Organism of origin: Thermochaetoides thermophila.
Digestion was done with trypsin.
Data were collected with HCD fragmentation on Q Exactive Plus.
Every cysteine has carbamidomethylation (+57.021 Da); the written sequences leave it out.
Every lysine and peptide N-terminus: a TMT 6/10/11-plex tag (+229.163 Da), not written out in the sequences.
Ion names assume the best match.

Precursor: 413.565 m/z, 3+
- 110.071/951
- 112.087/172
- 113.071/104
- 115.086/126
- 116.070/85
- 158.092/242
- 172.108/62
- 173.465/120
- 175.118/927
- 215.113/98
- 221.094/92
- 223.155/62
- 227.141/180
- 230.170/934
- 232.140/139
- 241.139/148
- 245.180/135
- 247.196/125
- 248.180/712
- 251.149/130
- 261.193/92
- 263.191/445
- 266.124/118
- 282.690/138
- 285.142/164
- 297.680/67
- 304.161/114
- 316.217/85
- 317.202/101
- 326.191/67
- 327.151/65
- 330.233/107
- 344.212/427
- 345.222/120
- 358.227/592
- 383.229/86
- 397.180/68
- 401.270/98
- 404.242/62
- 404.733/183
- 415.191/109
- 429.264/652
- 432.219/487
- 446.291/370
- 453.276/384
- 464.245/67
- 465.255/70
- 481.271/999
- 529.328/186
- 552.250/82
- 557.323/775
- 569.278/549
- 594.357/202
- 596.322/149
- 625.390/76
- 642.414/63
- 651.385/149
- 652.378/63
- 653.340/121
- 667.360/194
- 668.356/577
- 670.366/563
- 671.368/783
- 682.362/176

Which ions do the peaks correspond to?
110.07 imm H
230.17 cleaved tag
175.12 y1
557.32 b3
429.26 b2
358.23 b1
569.28 y4
432.22 y3
158.09 y1-NH3
529.33 a3
682.36 y5
112.09 imm R-NH3
285.14 y4²⁺
304.16 y2
415.19 y3-NH3
330.23 a1
401.27 a2
552.25 y4-NH3

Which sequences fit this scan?
* QAQIHQER, probability 0.99

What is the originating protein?
Hsp90 chaperone protein kinase-targeting subunit (CTHT_0026190, G0S6B8, Chaetomium thermophilum), residues 35 to 42.